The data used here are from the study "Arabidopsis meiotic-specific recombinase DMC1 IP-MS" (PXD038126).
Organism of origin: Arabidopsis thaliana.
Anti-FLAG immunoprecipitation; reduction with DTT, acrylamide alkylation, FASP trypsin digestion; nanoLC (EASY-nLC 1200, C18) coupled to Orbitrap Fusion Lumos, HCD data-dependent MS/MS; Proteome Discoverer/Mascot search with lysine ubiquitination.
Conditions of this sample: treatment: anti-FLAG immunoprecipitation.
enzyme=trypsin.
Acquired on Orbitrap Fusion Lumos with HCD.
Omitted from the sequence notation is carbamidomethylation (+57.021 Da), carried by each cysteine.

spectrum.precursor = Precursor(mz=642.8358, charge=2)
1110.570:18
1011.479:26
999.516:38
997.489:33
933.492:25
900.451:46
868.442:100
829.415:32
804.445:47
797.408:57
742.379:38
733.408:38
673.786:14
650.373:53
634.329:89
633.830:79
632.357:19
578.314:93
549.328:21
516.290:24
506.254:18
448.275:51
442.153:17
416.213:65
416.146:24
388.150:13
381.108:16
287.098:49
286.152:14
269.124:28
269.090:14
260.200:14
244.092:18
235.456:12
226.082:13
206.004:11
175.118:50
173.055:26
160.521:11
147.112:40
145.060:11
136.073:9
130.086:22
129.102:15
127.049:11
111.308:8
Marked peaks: y1 = 175.118 | y5 = 516.290 | y7 = 742.379 | y8 = 829.415 | y9 = 900.451 | y10 = 999.516 | y11++ = 578.314 | b2 = 286.152 | b10 = 1011.479 | b10++ = 506.254 | b11 = 1110.570 | b2-NH3 = 269.124 | precursor-H2O++ = 633.830 | precursor-NH3++ = 634.329 | internal EN-H2O = 226.082 | internal EN = 244.092
Candidates, best first: {"ERVASPENGAVR": "very high, 99%"}
Modified residues: none
Chemical formula: C52H89N19O19
Calculated mass: 1283.6582 Da
Bonds covered: 8 of 11
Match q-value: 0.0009
Measured neutral mass: 1283.657 Da
Stretches of unproven order: P6-E7, N8-A10
Likely co-fragmented peptide: DGNEAM(+15.99)TTSTIK/2 at m/z 642.29, with y1 = 147.112 | b2 = 173.055 | b3 = 287.098 | y4 = 448.275 | y6 = 650.373 | y7 = 797.408 | y8 = 868.442 | y9 = 997.489